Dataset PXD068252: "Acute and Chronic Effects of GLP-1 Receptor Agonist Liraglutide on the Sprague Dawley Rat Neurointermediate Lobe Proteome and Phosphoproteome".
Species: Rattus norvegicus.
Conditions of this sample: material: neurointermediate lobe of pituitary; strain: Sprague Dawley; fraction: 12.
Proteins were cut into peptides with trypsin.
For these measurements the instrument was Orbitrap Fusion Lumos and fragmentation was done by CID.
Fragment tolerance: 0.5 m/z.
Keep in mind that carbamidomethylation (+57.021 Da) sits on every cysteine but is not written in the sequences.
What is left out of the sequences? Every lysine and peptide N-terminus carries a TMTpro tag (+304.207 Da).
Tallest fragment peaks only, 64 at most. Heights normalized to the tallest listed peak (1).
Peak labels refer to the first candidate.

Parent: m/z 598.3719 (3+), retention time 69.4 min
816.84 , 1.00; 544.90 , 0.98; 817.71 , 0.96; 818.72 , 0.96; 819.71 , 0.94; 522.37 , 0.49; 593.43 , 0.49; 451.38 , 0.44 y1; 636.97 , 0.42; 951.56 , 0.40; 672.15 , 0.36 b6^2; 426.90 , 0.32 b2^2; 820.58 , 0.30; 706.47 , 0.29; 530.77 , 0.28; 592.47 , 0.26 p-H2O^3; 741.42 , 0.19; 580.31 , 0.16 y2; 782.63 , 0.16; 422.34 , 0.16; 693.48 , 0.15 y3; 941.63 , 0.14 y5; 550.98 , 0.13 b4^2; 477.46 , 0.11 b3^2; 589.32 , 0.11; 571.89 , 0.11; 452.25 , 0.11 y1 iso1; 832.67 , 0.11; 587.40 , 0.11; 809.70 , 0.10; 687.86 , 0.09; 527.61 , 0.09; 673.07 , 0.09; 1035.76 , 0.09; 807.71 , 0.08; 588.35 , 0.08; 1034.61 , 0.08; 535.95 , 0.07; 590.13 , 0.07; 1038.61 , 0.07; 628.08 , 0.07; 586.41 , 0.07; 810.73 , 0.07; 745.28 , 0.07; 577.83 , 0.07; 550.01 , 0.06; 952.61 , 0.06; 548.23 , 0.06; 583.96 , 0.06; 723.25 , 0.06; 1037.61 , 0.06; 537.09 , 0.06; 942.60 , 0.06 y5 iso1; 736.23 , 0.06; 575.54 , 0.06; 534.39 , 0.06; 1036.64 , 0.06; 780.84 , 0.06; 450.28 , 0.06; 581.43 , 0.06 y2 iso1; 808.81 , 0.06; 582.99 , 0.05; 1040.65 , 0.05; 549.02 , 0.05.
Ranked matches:
- KDTFLEK [0.90]
Modifications: only the fixed ones
Calculated mass: 1792.0916 Da
Precursor mass error: +1.3 ppm
Intensity explained: 18%
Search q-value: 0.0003
Protein match: Vacuolar protein sorting 13 homolog C (Vps13c, A0A8I5ZMR7)
Location: 156-162
Species: Rattus norvegicus
Measured neutral mass: 1792.094 Da